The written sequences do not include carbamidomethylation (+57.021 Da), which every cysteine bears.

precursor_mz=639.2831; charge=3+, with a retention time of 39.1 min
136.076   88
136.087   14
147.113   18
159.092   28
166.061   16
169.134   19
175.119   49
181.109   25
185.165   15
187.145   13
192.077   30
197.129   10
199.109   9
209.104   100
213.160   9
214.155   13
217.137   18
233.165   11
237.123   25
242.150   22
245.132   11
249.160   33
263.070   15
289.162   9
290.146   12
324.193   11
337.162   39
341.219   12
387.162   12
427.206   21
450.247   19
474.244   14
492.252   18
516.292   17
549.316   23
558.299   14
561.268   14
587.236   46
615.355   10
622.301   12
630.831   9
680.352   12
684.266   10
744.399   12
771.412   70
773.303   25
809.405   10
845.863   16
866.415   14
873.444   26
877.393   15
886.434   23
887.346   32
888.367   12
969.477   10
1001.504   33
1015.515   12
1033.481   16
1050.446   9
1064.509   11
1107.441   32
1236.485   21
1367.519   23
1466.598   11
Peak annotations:
136.08  imm(Y)
159.09  imm(W)
175.12  y1
181.11  a2
185.17  int LV-CO
209.10  b2
213.16  int LV
214.16  int QL-CO
242.15  int QL
290.15  y2
337.16  b3
341.22  int QLV
387.16  y5++
427.21  y3
450.25  b4
549.32  b5
587.24  y4
680.35  b6
684.27  y10++
809.41  b7
845.86  y13-NH3++
866.42  b8
1107.44  y8
1236.49  y9
1367.52  y10
1466.60  y11
Sequence: AHQLVMEGYNWCHDR (0.99)
Modified residues: only the fixed ones
Molecular formula: C82H118N26O24S2
Monoisotopic mass: 1914.8254 Da
Error: +1.1 ppm
Measured neutral mass: 1914.827 Da
Residues whose order the peaks leave open: A1-H2, Y9-N10

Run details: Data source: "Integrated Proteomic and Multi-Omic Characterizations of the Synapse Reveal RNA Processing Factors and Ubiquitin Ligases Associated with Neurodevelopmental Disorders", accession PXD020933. Species listed for the study: Homo sapiens and Mus musculus. Sample details: strain: hiPSC-derived induced neurons; material: induced neurons; time: 3 weeks; extract: postsynaptic density fraction. Cleaved with trypsin. Instrument used: Q Exactive. Fragmentation used: HCD.